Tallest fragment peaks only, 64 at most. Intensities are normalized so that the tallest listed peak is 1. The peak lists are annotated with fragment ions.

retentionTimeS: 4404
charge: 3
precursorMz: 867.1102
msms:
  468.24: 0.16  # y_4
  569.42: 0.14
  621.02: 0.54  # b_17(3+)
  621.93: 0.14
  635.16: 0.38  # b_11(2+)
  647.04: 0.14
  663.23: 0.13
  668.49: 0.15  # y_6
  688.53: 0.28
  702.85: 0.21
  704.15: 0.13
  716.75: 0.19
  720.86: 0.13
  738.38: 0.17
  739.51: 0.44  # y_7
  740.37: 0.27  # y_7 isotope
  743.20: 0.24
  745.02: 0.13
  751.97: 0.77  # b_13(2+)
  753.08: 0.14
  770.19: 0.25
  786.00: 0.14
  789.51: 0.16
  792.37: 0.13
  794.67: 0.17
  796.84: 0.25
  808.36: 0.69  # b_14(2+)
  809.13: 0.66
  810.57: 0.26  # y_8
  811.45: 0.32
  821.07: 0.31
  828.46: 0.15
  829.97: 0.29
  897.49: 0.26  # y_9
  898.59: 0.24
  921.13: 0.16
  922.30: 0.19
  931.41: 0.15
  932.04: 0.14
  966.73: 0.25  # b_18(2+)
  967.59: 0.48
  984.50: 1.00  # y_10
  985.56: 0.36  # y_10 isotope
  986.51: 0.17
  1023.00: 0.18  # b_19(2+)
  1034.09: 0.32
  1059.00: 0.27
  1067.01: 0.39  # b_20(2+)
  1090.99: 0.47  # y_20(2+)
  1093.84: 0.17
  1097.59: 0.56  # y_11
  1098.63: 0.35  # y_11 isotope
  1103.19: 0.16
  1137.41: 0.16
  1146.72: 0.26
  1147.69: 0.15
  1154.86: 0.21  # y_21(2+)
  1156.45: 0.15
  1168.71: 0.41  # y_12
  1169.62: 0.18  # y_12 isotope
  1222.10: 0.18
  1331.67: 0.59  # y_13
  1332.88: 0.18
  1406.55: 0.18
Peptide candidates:
1) GAYQNNEIKHIYAISSAALSASYK (99%)
Mass error: +0.4 ppm | Cleavages seen: 12 of 23 | Source protein: Apolipoprotein B-100 (APOB, P04114) | Residues: 1829-1852 | Species: Homo sapiens | Precursor neutral mass: 2598.309 Da | Order not shown by the fragments: G1-Y3, N5-I11, A21-K24

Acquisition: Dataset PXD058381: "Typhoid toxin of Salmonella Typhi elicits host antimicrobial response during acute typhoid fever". The sample was obtained from Homo sapiens. The protein sample was treated with trypsin for digestion. For these measurements the instrument was LTQ Orbitrap Elite and fragmentation was done by CID. Fragment m/z values are accurate only to about 0.5.